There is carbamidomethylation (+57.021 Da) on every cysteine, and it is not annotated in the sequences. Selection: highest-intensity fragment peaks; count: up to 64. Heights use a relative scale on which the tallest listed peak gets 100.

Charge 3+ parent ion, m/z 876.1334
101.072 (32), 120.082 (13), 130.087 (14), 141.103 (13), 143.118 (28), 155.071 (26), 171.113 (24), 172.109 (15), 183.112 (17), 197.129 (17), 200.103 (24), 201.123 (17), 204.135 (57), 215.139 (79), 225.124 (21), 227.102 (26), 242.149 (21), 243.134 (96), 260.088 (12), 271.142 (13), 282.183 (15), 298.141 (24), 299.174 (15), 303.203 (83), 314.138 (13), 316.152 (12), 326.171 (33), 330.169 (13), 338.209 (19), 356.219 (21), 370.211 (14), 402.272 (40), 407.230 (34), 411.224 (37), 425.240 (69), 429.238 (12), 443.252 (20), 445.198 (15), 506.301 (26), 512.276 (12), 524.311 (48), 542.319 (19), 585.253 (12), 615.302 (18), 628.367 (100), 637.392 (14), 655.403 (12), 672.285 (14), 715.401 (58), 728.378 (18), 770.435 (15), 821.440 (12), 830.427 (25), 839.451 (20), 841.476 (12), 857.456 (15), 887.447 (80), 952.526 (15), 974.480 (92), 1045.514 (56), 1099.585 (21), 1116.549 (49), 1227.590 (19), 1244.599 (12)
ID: no confident match
Observed mass: 2625.378 Da

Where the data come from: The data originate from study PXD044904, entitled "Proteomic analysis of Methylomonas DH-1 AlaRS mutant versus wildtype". The sample comes from Methylomonas sp. Experimental condition: strain: DH-1; material: cells; medium: nitrate mineral salts medium with 20% methane. Digest: trypsin. Tandem mass spectra were obtained on Q Exactive Plus by means of HCD fragmentation.